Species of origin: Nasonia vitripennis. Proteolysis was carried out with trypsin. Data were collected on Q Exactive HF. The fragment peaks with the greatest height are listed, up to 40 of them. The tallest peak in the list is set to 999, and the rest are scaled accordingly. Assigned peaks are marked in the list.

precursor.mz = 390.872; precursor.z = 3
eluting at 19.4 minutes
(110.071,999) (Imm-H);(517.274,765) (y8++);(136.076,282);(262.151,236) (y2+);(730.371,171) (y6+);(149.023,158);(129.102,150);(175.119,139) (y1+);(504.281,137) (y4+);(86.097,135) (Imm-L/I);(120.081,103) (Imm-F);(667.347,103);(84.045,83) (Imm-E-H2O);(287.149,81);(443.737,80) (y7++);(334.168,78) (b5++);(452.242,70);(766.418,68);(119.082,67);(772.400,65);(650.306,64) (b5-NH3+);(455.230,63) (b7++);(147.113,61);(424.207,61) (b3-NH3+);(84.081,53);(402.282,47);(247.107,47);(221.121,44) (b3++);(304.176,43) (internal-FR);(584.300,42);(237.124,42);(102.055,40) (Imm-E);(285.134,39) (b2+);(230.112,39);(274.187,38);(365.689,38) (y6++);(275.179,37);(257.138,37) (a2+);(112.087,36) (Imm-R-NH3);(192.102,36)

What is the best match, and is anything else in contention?
HFRPEIESR
Confidence: 0.99
Runners-up: -

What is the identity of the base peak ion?
The peak at m/z 110.071 is Imm-H: the immonium ion of histidine.

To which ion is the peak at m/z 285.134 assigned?
The identity of the m/z 285.134 peak is b2+: the first 2 residues (HF), charge 1+.

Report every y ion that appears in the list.
y1, y2, y4, y6, y7 and y8.

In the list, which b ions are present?
b2, b3, b5 and b7.